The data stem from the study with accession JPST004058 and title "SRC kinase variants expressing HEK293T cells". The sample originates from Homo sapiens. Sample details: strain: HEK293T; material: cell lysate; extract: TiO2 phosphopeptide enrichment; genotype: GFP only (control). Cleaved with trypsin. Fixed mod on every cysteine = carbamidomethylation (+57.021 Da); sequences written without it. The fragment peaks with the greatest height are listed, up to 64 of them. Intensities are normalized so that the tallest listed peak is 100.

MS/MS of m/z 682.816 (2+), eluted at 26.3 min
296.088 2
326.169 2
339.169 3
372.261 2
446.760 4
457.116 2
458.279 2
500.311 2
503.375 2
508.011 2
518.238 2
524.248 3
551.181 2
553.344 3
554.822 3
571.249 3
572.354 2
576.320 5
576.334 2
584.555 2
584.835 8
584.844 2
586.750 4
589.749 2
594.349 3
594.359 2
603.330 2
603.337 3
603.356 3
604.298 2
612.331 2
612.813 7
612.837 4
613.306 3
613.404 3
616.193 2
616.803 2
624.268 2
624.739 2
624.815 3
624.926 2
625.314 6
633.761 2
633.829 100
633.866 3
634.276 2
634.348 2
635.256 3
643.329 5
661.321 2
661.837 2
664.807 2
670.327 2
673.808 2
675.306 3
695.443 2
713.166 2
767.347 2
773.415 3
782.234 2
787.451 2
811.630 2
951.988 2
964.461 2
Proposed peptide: RRS(+79.97)FSIS(+79.97)PVR (confidence 0.35); else RRSFS(+79.97)IS(+79.97)PVR (confidence 0.10); else RRS(+79.97)FS(+79.97)ISPVR (confidence 0.10)
Matched peaks, assuming the first: 326.169 y5^2+ | 553.344 y5-98 | 586.750 b9-18^2+ | 633.829 p-98^2+ | 673.808 p-18^2+ | 787.451 y7-98